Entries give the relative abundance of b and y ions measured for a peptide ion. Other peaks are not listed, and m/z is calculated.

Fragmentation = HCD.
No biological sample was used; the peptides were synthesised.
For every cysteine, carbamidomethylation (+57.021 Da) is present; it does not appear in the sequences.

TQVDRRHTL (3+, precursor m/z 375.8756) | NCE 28
* 132.102: 2 [y1+]
* 230.114: 10 [b2+]
* 233.150: 5 [y2+]
* 341.709: 51 [y5++]
* 370.208: 6 [y3+]
* 399.222: 11 [y6++]
* 447.239: 7 [b7++]
* 448.757: 100 [y7++]
* 497.762: 2 [b8++]
* 512.786: 93 [y8++]
* 756.411: 2 [b6+]

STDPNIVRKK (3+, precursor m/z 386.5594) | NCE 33
* 147.113: 46 [y1+]
* 189.087: 29 [b2+]
* 275.208: 12 [y2+]
* 322.234: 2 [y5++]
* 379.256: 9 [y6++]
* 427.782: 100 [y7++]
* 431.309: 15 [y3+]
* 485.296: 15 [y8++]
* 530.377: 63 [y4+]
* 643.461: 53 [y5+]
* 757.504: 83 [y6+]
* 854.557: 21 [y7+]

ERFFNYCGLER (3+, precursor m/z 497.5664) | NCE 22
* 175.119: 3 [y1+]
* 237.637: 3 [y4++]
* 286.151: 2 [b2+]
* 304.162: 9 [y2+]
* 317.652: 14 [y5++]
* 347.669: 5 [b5++]
* 399.184: 15 [y6++]
* 417.246: 7 [y3+]
* 429.201: 23 [b6++]
* 433.219: 2 [b3+]
* 456.206: 2 [y7++]
* 474.267: 100 [y4+]
* 509.216: 3 [b7++]
* 580.288: 7 [b4+]
* 634.298: 48 [y5+]
* 694.331: 37 [b5+]
* 797.361: 9 [y6+]
* 857.394: 21 [b6+]
* 1074.446: 1 [b8+]

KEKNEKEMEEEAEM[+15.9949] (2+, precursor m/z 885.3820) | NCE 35
* 166.053: 100 [y1+]
* 258.145: 8 [b2+]
* 295.096: 32 [y2+]
* 366.133: 23 [y3+]
* 386.240: 8 [b3+]
* 495.176: 5 [y4+]
* 500.283: 6 [b4+]
* 573.777: 5 [b9++]
* 629.325: 11 [b5+]
* 638.298: 8 [b10++]
* 702.819: 17 [b11++]
* 738.338: 26 [b12++]
* 802.859: 33 [b13++]
* 884.301: 2 [y7+]
* 1017.503: 11 [b8+]
* 1146.546: 9 [b9+]
* 1275.589: 8 [b10+]
* 1404.631: 7 [b11+]
* 1475.668: 7 [b12+]

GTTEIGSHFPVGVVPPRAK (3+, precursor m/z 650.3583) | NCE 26
* 147.113: 1 [y1+]
* 159.076: 2 [b2+]
* 284.682: 22 [y5++]
* 334.216: 9 [y6++]
* 389.167: 8 [b4+]
* 412.261: 5 [y8++]
* 471.304: 5 [y4+]
* 502.251: 5 [b5+]
* 510.322: 7 [y10++]
* 563.780: 5 [b11++]
* 568.357: 100 [y5+]
* 592.291: 13 [b12++]
* 641.825: 25 [b13++]
* 652.385: 2 [y12++]
* 667.425: 22 [y6+]
* 691.359: 7 [b14++]
* 724.412: 27 [y14++]
* 766.493: 4 [y7+]
* 780.954: 20 [y15++]
* 783.363: 5 [b8+]
* 823.515: 20 [y8+]
* 845.475: 12 [y16++]
* 895.999: 12 [y17++]
* 922.583: 2 [y9+]
* 930.432: 11 [b9+]
* 1019.636: 7 [y10+]
* 1126.553: 5 [b11+]
* 1183.574: 14 [b12+]
* 1282.643: 14 [b13+]
* 1381.711: 4 [b14+]

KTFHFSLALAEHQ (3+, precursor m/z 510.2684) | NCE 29
* 147.076: 100 [y1+]
* 257.642: 2 [b4++]
* 284.135: 13 [y2+]
* 299.153: 5 [y5++]
* 331.176: 5 [b5++]
* 334.672: 2 [y6++]
* 374.692: 10 [b6++]
* 413.178: 5 [y3+]
* 431.235: 10 [b7++]
* 466.753: 12 [b8++]
* 484.215: 24 [y4+]
* 514.277: 13 [b4+]
* 523.295: 5 [b9++]
* 558.814: 2 [b10++]
* 576.793: 5 [y10++]
* 597.299: 22 [y5+]
* 623.335: 1 [b11++]
* 650.328: 2 [y11++]
* 661.346: 3 [b5+]
* 668.336: 20 [y6+]
* 700.852: 7 [y12++]
* 748.378: 5 [b6+]
* 781.420: 8 [y7+]
* 861.462: 3 [b7+]
* 868.452: 7 [y8+]
* 932.499: 4 [b8+]

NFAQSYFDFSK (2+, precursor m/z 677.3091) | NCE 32
* 147.113: 57 [y1+]
* 234.145: 33 [y2+]
* 262.119: 100 [b2+]
* 333.156: 58 [b3+]
* 381.213: 44 [y3+]
* 461.214: 4 [b4+]
* 496.240: 33 [y4+]
* 643.309: 37 [y5+]
* 806.372: 25 [y6+]
* 893.404: 64 [y7+]
* 1021.463: 25 [y8+]
* 1092.500: 76 [y9+]

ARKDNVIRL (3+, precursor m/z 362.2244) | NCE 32
* 132.102: 5 [y1+]
* 228.146: 12 [b2+]
* 236.137: 15 [b4++]
* 250.681: 1 [y4++]
* 288.203: 79 [y2+]
* 293.159: 5 [b5++]
* 356.240: 10 [b3+]
* 401.287: 100 [y3+]
* 471.267: 43 [b4+]
* 500.355: 29 [y4+]
* 585.310: 21 [b5+]
* 614.398: 10 [y5+]
* 729.425: 2 [y6+]

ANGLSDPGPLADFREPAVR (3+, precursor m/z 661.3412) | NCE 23
* 186.087: 7 [b2+]
* 243.109: 10 [b3+]
* 356.193: 7 [b4+]
* 437.748: 5 [y7++]
* 443.225: 1 [b5+]
* 558.252: 6 [b6+]
* 635.849: 2 [y11++]
* 664.359: 4 [y12++]
* 712.886: 100 [y13++]
* 770.399: 21 [y14++]
* 813.915: 74 [y15++]
* 870.457: 8 [y16++]
* 898.968: 23 [y17++]

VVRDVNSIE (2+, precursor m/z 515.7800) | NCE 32
* 148.060: 32 [y1+]
* 199.144: 3 [b2+]
* 261.145: 7 [y2+]
* 342.195: 3 [b6++]
* 355.245: 3 [b3+]
* 385.711: 9 [b7++]
* 470.272: 6 [b4+]
* 569.341: 7 [b5+]
* 683.383: 24 [b6+]
* 770.416: 100 [b7+]
* 832.416: 5 [y7+]
* 883.500: 17 [b8+]
* 931.484: 1 [y8+]